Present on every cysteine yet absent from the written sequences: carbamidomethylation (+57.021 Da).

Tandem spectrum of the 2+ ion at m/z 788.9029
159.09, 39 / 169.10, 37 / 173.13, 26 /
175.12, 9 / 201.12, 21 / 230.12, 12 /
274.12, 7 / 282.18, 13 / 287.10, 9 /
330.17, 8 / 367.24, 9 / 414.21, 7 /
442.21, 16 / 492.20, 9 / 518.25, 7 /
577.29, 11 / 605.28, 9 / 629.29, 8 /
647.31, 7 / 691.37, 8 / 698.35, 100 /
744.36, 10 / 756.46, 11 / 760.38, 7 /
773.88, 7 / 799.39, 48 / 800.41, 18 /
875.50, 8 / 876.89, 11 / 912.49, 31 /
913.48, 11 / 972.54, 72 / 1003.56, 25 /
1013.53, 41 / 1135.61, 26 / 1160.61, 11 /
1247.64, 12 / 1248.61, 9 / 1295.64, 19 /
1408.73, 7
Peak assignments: y10 = 972.54, b2 = 169.10, y11 = 1135.61, y12 = 1295.64, b4 = 442.21, b3 = 282.18, a5 = 577.29, CYPA internal = 492.20, b5 = 605.28, y7 = 691.37, y9 = 875.50, y13 = 1408.73
Candidates:
* PAICYPALADASSLK, 0.85
Modified residues: only the fixed ones | Calculated monoisotopic mass: 1575.7967 Da | Mass error: -3.4 ppm | Share of listed intensity explained: 31% | Bond coverage: 6 of 14 | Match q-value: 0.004 | Precursor neutral mass: 1575.791 Da | Order taken from the database: P1-A2, A7-L8, A9-K15

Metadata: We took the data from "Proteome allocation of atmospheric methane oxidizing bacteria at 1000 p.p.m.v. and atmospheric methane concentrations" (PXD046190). Species in the dataset: Methylocystis rosea SV97 and Methylocapsa palsarum. Conditions of this sample: strain: MG08; material: cells from filter culture. The peptides come from proteins digested with trypsin. Fragmentation by HCD; spectra measured on Orbitrap Exploris 480.